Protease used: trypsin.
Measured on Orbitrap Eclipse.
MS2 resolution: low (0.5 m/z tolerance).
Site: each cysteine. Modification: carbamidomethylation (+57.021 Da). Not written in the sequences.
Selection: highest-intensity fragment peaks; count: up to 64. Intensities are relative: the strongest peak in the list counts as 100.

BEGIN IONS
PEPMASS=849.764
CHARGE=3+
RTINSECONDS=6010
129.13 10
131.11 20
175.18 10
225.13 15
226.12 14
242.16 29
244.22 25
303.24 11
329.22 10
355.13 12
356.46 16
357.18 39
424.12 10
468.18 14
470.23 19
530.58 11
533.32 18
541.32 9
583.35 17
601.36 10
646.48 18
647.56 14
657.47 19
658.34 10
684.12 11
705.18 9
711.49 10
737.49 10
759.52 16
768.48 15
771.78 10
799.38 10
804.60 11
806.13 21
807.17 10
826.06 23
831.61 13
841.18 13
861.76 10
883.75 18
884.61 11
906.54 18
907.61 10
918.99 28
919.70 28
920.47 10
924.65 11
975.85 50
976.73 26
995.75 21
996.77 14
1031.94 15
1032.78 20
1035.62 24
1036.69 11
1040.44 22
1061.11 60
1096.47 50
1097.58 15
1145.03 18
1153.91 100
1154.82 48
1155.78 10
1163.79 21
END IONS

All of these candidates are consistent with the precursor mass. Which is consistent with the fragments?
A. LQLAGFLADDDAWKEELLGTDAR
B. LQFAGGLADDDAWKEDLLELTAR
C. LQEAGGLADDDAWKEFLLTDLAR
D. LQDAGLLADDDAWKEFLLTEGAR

It is D, LQDAGLLADDDAWKEFLLTEGAR.

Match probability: 0.99
Peak identities: {"175.18": "y(1) +R", "303.24": "y(3) +GA", "533.32": "y(5) +TE", "646.48": "y(6) +L", "759.52": "y(7) +L", "906.54": "y(8) +F", "1035.62": "y(9) +E", "1163.79": "y(10) +K", "768.48": "y(13)²⁺ +DAW", "826.06": "y(14)²⁺ +D", "883.75": "y(15)²⁺ +D", "918.99": "y(16)²⁺ +A", "975.85": "y(17)²⁺ +L", "1096.47": "y(20)²⁺ +AGL", "1153.91": "y(21)²⁺ +D", "242.16": "b(2) +LQ", "357.18": "b(3) +D", "225.13": "b(2)-NH3", "329.22": "a(3)", "907.61": "y(8) isotope", "1036.69": "y(9) isotope"}